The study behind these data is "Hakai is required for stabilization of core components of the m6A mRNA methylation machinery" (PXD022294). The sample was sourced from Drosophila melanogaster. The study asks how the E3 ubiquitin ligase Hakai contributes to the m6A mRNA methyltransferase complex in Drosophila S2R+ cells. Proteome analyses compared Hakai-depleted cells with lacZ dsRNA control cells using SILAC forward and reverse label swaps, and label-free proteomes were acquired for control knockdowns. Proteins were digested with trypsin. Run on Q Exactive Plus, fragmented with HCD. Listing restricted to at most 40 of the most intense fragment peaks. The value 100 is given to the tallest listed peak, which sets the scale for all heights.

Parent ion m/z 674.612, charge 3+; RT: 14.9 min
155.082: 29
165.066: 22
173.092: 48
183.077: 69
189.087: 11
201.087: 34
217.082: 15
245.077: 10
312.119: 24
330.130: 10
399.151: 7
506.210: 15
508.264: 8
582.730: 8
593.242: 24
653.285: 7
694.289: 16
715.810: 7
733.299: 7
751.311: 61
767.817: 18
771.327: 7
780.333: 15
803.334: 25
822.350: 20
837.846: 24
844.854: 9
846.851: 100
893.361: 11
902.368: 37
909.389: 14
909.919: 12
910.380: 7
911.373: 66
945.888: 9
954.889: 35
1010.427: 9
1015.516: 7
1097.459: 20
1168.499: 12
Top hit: (ac)-ASESANDHASTSAGTSKDED, probability 85%
Modifications: acetylation on the N-terminus
Chemical formula: C77H120N24O40
Calculated monoisotopic mass: 2020.8094 Da
Bond coverage: 14 of 19
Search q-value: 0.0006
From protein: Coronin (coro, A0A0B4KEJ7)
Precursor neutral mass: 2020.814 Da
Order taken from the database: N6-D7, T11-S12, K17-D20
Explained peaks:
- y4, 506.210
- y5, 593.242
- y6, 694.289
- y7, 751.311
- y8, 822.350
- y10, 1010.427
- y11, 1097.459
- y12, 1168.499
- y13++, 653.285
- y15++, 767.817
- y16++, 803.334
- y17++, 846.851
- y18++, 911.373
- y19++, 954.889
- b2, 201.087
- b3, 330.130
- y2-H2O, 245.077
- y7-H2O, 733.299
- y17-H2O++, 837.846
- y18-H2O++, 902.368
- y19-H2O++, 945.888
- b2-H2O, 183.077
- b3-H2O, 312.119
- b4-H2O, 399.151
- a2, 173.092
- internal-ST, 189.087
- internal-SE, 217.082